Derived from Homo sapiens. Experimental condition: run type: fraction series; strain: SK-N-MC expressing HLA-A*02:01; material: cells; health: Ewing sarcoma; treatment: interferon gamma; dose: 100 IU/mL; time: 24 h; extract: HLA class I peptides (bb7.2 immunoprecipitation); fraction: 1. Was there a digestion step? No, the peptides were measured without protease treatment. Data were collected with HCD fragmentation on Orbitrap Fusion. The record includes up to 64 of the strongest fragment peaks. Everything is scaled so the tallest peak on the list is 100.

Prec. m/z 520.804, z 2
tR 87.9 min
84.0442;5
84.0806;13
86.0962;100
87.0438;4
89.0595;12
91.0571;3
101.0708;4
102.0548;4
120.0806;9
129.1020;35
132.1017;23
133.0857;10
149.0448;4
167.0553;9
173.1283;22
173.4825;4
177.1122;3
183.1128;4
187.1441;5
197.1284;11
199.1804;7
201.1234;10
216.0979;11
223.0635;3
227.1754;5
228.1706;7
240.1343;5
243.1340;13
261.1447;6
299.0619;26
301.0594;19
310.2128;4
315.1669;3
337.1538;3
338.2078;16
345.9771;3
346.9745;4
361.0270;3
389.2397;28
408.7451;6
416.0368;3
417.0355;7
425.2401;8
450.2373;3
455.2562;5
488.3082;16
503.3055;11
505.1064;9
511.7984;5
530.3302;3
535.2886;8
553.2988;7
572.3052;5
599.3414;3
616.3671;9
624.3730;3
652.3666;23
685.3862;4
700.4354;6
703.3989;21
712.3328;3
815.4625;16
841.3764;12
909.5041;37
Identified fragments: 84.0442 is a1 | 84.0806 is imm. K-NH3 | 86.0962 is imm. L/I | 101.0708 is imm. Q | 102.0548 is imm. E | 132.1017 is y1 | 173.1283 is LS-CO internal | 183.1128 is LS-H2O internal | 197.1284 is a2 | 199.1804 is LL-CO internal | 201.1234 is LS internal | 216.0979 is SQ internal | 227.1754 is LL internal | 228.1706 is VK internal | 243.1340 is y2-H2O | 261.1447 is y2 | 310.2128 is a3 | 315.1669 is SQV internal | 338.2078 is b3 | 389.2397 is y3 | 408.7451 is y7(2+) | 425.2401 is b4 | 455.2562 is b8(2+) | 488.3082 is y4 | 511.7984 is precursor-H2O(2+) | 535.2886 is b5-H2O | 553.2988 is b5 | 599.3414 is y5-NH3 | 616.3671 is y5 | 624.3730 is a6 | 652.3666 is b6 | 685.3862 is y6-H2O | 703.3989 is y6 | 909.5041 is b8
Assignment: (-17.03)-QLLSQVKEL
Assignment confidence: secure, 99%
Alternatives: none
Elemental formula: C47H81N11O15 | Calculated monoisotopic mass: 1039.5914 Da | Share of listed intensity explained: 65% | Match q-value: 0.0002 | Protein match: Golgin subfamily B member 1 (GOLGB1, Q14789) | Species: Homo sapiens | Observed mass: 1039.593 Da | Order taken from the database: Q1-L2